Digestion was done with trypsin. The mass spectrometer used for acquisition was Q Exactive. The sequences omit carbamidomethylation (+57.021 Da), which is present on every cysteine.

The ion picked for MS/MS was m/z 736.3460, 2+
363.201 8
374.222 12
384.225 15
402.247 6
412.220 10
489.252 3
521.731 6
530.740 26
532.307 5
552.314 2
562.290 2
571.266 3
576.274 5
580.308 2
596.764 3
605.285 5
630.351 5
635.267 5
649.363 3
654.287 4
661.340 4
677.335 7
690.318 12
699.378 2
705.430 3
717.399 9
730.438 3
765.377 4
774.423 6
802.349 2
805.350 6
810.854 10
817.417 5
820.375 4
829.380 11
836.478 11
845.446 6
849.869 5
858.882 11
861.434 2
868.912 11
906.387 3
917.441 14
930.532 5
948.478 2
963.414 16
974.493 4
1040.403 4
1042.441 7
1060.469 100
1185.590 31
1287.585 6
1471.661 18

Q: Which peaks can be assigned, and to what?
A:
y3 374.222
a5 384.225
b5 412.220
y10-H2O^2+ 521.731
y10^2+ 530.740
y5 576.274
y6 690.318
y7 805.350
y8 906.387
y9 963.414
y10-H2O 1042.441
y10 1060.469
y13 1287.585

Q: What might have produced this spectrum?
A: PSGGLPGTDNSDQAR, probability 99%